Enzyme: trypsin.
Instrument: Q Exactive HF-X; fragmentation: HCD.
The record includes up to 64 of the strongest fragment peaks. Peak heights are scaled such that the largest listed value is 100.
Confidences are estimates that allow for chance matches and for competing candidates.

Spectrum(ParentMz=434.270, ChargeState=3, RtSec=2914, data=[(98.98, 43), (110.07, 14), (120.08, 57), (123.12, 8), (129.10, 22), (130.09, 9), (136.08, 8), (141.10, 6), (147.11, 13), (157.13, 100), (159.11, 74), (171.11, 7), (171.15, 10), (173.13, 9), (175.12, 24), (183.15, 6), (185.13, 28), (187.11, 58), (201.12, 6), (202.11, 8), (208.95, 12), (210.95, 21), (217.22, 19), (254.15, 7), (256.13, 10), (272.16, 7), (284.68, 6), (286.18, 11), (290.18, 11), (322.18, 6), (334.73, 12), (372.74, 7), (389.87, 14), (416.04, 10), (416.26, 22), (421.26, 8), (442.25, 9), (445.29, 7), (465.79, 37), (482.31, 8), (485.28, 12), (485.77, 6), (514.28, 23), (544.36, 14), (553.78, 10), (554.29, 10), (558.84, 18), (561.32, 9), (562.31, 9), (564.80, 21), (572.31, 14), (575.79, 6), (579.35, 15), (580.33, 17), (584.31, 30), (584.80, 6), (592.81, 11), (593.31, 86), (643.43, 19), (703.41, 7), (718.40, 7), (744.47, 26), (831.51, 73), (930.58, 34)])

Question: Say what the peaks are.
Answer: {"147.11": "y_1 +K", "445.29": "y_4 +RAA", "544.36": "y_5 +V", "643.43": "y_6 +V", "744.47": "y_7 +T", "372.74": "y_7++", "831.51": "y_8 +S", "416.26": "y_8++", "930.58": "y_9 +V", "465.79": "y_9++", "558.84": "y_11++ +SV", "185.13": "b_2 +AL", "272.16": "b_3 +S", "129.10": "y_1-H2O", "130.09": "y_1-NH3", "201.12": "y_2-NH3", "254.15": "b_3-H2O", "157.13": "a_2", "286.18": "internal SVV"}

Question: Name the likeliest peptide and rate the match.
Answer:
  ALSVVSTVVRAAK | 99%

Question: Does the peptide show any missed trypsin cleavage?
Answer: The missed-cleavage count is 1, with no cut after R10.

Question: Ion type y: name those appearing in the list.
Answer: y1, y4, y5, y6, y7, y8, y9 and y11.

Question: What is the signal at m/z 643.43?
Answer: That peak, m/z 643.43, is y_6: the last 6 residues (VVRAAK), charge 1+.

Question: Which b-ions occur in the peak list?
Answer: b2 and b3.